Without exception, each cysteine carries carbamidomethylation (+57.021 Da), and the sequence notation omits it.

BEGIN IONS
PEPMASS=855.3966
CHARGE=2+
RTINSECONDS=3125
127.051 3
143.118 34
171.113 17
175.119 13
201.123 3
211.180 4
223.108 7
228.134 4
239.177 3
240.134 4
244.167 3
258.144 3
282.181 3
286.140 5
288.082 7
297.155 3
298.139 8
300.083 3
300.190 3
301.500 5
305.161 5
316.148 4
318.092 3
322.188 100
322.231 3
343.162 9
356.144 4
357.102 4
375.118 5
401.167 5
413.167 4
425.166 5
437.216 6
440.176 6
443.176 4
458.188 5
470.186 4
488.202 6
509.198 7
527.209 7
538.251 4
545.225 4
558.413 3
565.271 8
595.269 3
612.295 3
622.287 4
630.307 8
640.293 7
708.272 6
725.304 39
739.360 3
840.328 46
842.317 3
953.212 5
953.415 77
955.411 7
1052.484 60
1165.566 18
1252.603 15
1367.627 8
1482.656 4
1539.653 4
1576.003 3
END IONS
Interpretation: GLGDDSLVLDCGADFR
Estimated probability: 0.99
Monoisotopic mass: 1708.7726 Da
Mass error: +3.5 ppm
Cleavages seen: 13 of 15
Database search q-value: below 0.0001
Neutral mass: 1708.779 Da
Order taken from the database: G1-L2, G12-A13
Ions assigned:
y_2: 322.188
y_8: 953.415
y_9: 1052.484
y_7: 840.328
y_6: 725.304
a_2: 143.118
y_10: 1165.566
b_2: 171.113
y_11: 1252.603
y_1: 175.119
b_4: 343.162
int DSL-H2O: 298.139
y_5: 565.271
y_12: 1367.627
b_7-H2O: 640.293
b_6-H2O: 527.209
int GDD: 288.082
b_5-H2O: 440.176
y_6-NH3: 708.272
y_3: 437.216
int LGDD: 401.167
int GDDS: 375.118
b_5: 458.188
int LGD: 286.140
y_2-NH3: 305.161
b_6: 545.225
int DSL: 316.148
b_3: 228.134
y_13: 1482.656
b_8-H2O: 739.360
int DDS-H2O: 300.083
int DDS: 318.092
int SL: 201.123
int SLV: 300.190
int SLV-H2O: 282.181

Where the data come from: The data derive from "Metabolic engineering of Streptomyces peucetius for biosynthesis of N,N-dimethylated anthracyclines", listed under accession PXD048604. Species: Streptomyces peucetius subsp. caesius. Digestion of the proteins employed trypsin. Note that the data were acquired on Q Exactive HF with HCD fragmentation.